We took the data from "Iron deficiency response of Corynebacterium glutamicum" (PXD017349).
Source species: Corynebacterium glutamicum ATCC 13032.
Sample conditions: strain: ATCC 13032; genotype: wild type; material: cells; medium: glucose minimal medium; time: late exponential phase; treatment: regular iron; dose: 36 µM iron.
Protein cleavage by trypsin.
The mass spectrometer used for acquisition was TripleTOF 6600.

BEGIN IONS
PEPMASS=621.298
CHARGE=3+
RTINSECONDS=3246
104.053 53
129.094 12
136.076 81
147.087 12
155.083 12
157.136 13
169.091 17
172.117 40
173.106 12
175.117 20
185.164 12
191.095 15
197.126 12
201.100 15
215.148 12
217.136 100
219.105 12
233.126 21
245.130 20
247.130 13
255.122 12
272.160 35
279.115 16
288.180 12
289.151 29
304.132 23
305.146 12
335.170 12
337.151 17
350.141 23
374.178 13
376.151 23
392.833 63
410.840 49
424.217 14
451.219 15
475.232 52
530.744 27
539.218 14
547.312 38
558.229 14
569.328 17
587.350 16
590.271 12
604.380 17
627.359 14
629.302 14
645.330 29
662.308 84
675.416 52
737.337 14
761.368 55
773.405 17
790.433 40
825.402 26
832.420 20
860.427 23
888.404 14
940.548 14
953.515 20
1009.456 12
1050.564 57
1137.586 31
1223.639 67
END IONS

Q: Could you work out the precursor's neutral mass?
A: With 1.00728 as the proton mass, (m/z − 1.00728) × 3 = 1860.872 Da.

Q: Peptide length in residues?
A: Peptide length = 16 residues.

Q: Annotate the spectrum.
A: a2 = 217.136, Imm-Y = 136.076, y9 = 1050.564, Imm-M = 104.053, y6 = 675.416, y7 = 790.433, int ATV = 272.160, y10 = 1137.586, int PYD = 376.151, b2 = 245.130, y8 = 953.515, y5 = 604.380, y7-NH3 = 773.405, y5-NH3 = 587.350, b3 = 374.178

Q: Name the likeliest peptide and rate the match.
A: MLEGYMSPYDATVTRK
How sure: 99%

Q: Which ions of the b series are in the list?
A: b2 and b3.

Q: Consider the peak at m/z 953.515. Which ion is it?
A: m/z 953.515 is assigned as y8, that is, the last 8 residues (YDATVTRK), charge 1+.

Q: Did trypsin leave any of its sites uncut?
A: Count: 1. Location: after R15.

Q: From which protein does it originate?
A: Glutamyl-tRNA(Gln) amidotransferase subunit A (gatA, Q8NR17), residues 107 to 122.